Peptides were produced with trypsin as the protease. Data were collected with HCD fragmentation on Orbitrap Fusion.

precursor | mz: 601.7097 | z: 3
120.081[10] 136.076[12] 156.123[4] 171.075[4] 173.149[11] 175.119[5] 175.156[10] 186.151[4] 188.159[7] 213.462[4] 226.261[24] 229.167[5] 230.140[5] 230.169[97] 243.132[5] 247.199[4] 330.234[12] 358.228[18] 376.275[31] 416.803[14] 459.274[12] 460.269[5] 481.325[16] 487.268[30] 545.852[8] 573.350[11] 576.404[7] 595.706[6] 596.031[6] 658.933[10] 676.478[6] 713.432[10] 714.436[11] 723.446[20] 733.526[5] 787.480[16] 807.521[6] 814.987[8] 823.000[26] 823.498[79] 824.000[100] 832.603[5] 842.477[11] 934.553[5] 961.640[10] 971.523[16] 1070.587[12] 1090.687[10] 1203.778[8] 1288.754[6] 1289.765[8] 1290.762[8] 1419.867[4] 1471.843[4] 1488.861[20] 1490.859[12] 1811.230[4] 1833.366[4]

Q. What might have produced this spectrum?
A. [TMT6plex]-QELLEEVK[TMT6plex]K[TMT6plex]
P(correct): 99%

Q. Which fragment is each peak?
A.
376.275: y1
733.526: y2
832.603: y3
416.803: y3^2
961.640: y4
481.325: y4^2
1090.687: y5
545.852: y5^2
1203.778: y6
658.933: y7^2
723.446: y8^2
358.228: b1
487.268: b2
713.432: b4
842.477: b5
971.523: b6
1070.587: b7
714.436: b8^2
330.234: a1
459.274: a2
595.706: parent-18^3
596.031: parent-17^3
230.169: tag ion

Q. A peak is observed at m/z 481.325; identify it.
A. For m/z 481.325, the assignment is y4^2: the last 4 residues (EVKK), charge 2+.

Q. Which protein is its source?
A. Vasodilator-stimulated phosphoprotein (VASP, P50552), residues 349 to 357.